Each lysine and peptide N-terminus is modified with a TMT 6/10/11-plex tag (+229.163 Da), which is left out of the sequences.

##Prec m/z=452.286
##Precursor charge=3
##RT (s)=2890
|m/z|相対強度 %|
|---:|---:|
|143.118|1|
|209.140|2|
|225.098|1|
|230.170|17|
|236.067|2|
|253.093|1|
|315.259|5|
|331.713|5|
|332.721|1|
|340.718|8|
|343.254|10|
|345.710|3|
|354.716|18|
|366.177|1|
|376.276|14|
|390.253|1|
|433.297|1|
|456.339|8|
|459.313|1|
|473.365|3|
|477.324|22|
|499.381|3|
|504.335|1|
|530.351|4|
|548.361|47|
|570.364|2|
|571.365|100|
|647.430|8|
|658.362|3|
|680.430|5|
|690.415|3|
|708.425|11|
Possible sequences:
#1 ILDHVATK - high, 99%
Chemical formula: C56[13C]8H109N13[15N]2O16; Theoretical neutral mass: 1353.8386 Da; Share of listed intensity explained: 89%; Observed mass: 1353.836 Da
Peak annotations: 225.098 [DH-CO internal], 230.170 [tag ion], 253.093 [DH internal], 315.259 [a1], 343.254 [b1], 345.710 [b4-H2O++], 354.716 [b4++], 366.177 [LDH internal], 376.276 [y1], 456.339 [b2], 459.313 [y2-H2O], 477.324 [y2], 530.351 [y3-H2O], 548.361 [y3], 571.365 [b3], 647.430 [y4], 680.430 [a4], 690.415 [b4-H2O], 708.425 [b4]

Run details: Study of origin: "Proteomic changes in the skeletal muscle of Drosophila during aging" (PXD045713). The sample comes from Drosophila melanogaster. Experimental condition: run type: fraction series; strain: w1118; material: thorax (skeletal muscle), male; mixed conditions: age 1 week and 8 weeks; fraction: 1. Peptides were produced with trypsin as the protease. For these measurements the instrument was Orbitrap Fusion and fragmentation was done by HCD.